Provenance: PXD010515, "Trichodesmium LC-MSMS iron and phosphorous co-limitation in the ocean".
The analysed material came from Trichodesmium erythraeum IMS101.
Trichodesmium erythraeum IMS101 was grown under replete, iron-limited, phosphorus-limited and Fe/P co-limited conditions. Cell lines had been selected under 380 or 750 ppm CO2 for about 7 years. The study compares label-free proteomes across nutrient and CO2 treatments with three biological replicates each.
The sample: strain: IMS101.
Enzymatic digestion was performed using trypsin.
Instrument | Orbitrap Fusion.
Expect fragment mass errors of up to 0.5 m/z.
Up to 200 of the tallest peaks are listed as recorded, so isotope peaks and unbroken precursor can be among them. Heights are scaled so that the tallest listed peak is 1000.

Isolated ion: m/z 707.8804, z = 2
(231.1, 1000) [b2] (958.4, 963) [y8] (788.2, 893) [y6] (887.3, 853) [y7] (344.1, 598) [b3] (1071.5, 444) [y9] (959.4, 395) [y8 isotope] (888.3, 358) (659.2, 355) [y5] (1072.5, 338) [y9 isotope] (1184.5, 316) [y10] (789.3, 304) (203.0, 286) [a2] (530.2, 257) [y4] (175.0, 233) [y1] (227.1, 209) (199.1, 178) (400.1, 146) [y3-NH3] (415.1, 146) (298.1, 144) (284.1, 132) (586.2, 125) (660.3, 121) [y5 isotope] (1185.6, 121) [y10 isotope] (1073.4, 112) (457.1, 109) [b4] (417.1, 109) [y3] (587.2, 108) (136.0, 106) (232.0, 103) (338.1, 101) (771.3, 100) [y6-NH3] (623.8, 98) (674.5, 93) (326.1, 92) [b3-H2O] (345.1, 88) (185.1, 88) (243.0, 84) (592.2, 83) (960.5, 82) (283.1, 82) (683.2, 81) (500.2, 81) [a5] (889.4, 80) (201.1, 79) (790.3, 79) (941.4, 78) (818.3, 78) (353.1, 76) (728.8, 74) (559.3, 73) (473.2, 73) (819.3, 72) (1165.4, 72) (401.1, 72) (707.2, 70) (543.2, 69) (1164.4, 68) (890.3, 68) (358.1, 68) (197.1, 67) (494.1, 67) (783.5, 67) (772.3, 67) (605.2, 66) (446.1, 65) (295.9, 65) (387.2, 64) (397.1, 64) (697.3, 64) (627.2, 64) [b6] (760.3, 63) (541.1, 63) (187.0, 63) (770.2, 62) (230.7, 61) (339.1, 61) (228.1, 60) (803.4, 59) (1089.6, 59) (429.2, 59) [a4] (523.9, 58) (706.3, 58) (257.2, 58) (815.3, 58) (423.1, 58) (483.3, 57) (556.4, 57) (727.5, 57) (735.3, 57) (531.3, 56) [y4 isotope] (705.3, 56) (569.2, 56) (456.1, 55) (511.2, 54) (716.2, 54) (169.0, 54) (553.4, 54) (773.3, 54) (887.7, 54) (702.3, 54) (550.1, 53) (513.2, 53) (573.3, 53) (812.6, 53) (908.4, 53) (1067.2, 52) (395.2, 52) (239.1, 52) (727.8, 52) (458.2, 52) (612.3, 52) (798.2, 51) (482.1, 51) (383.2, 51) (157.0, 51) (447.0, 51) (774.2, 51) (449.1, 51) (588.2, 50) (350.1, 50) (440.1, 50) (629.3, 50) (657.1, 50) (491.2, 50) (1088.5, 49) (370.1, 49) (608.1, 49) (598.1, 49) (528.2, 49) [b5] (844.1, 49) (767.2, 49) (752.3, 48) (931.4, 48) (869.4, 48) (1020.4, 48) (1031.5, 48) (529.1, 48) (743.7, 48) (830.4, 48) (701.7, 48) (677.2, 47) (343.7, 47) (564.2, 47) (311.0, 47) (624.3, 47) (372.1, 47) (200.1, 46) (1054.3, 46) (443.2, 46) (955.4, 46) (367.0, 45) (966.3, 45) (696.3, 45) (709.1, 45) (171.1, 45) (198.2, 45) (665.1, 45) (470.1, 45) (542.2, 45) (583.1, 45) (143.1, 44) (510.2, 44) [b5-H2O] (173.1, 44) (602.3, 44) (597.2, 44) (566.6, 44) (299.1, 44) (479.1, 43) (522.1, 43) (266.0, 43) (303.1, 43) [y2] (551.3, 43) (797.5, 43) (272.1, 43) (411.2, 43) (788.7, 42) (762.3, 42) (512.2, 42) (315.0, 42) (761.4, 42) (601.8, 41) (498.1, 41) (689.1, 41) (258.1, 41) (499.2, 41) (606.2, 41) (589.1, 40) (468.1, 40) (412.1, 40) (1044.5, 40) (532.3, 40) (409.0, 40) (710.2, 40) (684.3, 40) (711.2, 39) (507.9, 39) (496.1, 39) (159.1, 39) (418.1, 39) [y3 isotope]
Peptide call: TELLAVEEINQR
P(correct): 0.99
Theoretical neutral mass: 1413.7464 Da
Mass error: -0.1 ppm
Matched intensity: 43%